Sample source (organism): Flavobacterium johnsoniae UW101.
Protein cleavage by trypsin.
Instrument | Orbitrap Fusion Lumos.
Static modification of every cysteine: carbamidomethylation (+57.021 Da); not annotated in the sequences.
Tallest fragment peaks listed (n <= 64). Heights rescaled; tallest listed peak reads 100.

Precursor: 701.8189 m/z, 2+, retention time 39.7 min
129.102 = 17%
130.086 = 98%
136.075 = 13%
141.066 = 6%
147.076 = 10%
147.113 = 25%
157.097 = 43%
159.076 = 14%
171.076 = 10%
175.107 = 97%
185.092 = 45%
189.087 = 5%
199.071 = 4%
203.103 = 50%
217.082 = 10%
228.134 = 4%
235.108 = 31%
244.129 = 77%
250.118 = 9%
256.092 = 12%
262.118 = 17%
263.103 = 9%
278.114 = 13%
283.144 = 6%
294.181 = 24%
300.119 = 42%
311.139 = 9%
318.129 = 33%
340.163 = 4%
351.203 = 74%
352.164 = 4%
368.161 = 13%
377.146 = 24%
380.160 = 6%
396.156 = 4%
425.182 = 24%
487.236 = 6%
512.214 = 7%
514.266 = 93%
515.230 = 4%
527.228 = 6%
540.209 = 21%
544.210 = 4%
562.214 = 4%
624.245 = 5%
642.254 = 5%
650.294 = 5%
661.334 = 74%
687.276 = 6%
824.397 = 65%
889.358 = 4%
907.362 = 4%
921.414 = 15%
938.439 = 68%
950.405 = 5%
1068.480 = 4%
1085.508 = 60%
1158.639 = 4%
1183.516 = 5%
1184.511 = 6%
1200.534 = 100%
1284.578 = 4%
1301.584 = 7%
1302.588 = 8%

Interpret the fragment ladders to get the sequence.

The precursor ion at m/z 701.8189 carries charge 2+, so its neutral mass is 1401.623 Da.

y ladder (C-terminus first), start = water + proton (19.018):
y1 147.113: +128.095 = K
y2 294.181: +147.068 = F
y3 351.203: +57.022 = G
y4 514.266: +163.063 = Y
y5 661.334: +147.068 = F
y6 824.397: +163.063 = Y
y7 938.439: +114.042 = N
y8 1085.508: +147.069 = F
y9 1200.534: +115.026 = D
y10 1301.584: +101.050 = T
Subtract the last y ion from the whole peptide (MH+): 101.05 = T

Reading from the N-terminal end, the b series starts at a proton (1.007):
b2 203.103: +202.096 = a gap (could be A + M, or T + T, in either order)
b3 318.129: +115.026 = D

The matched peptide is TTDFNYFYGFK, calculated mass 1401.624 Da.

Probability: 99%
Fragment assignments: 147.113 = y_1; 294.181 = y_2; 351.203 = y_3; 514.266 = y_4; 661.334 = y_5; 824.397 = y_6; 938.439 = y_7; 1085.508 = y_8; 1200.534 = y_9; 1301.584 = y_10; 203.103 = b_2; 318.129 = b_3; 129.102 = y_1-H2O; 130.086 = y_1-NH3; 921.414 = y_7-NH3; 1068.480 = y_8-NH3; 1183.516 = y_9-NH3; 185.092 = b_2-H2O; 300.119 = b_3-H2O; 562.214 = b_5-NH3; 175.107 = a_2; 189.087 = internal TD-CO; 199.071 = internal TD-H2O; 217.082 = internal TD; 235.108 = internal DF-CO; 250.118 = internal NY-CO; 262.118 = internal FN; 263.103 = internal DF; 278.114 = internal NY; 283.144 = internal YF-CO; 311.139 = internal YF; 368.161 = internal FYG; 377.146 = internal DFN; 425.182 = internal FNY; 515.230 = internal FYGF; 540.209 = internal DFNY; 136.075 = imm Y; 1184.511 = y_9-NH3 13C; 1302.588 = y_10 13C